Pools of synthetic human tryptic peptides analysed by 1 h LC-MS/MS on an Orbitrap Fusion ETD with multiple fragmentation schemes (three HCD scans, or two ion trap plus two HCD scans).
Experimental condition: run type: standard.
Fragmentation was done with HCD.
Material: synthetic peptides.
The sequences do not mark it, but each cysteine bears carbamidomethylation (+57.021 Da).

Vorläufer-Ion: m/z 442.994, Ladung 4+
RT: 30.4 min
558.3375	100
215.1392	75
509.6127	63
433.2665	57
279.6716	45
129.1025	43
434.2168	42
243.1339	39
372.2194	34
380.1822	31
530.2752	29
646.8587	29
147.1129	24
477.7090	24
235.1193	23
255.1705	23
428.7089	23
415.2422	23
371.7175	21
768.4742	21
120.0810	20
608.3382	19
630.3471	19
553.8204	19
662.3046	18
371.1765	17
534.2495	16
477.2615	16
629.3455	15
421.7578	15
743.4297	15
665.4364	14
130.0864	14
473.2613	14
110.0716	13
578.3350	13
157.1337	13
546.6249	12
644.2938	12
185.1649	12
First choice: LEPHWGPSPPLPAKSR (confidence 90%)
Modified residues: none
Backbone bonds with an ion: 7 of 15
Peak assignments:
- imm(H), 110.0716
- a2, 215.1392
- internal PH, 235.1193
- b2, 243.1339
- y5++, 279.6716
- y8++, 433.2665
- y13+++, 477.2615
- y14+++, 509.6127
- y11++, 553.8204
- y5, 558.3375
- y12++, 646.8587
- internal PHWGPS, 662.3046
- y7, 768.4742